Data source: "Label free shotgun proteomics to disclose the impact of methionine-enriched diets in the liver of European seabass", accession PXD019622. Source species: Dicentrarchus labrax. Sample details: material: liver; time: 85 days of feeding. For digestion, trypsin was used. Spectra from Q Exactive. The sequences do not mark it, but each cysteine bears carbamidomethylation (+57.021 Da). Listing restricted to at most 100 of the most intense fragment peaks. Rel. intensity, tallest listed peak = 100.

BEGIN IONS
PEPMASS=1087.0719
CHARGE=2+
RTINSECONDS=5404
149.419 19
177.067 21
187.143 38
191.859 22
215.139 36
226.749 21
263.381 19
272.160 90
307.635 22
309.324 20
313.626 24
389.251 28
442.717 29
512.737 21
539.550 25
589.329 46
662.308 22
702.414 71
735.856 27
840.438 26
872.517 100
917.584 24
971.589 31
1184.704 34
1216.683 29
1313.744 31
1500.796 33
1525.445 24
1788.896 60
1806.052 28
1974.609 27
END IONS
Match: TLGLSDSGEEVNVGILAEGGKK, 90%
Modifications: none; Elemental formula: C92H157N25O35; Theoretical neutral mass: 2172.1274 Da; Precursor mass error: +0.9 ppm; Matched intensity: 54%; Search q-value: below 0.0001; Organism: Dicentrarchus labrax; Neutral mass: 2172.129 Da; Order taken from the database: T1-L2, S5-E9, V11-N12, G14-I15, A17-E18, G19-K22
Annotated peaks:
187.143: a2
215.139: b2
272.160: b3
389.251: y4
589.329: y6
702.414: y7
872.517: y9
971.589: y10
1184.704: y12
1313.744: y13
1788.896: y18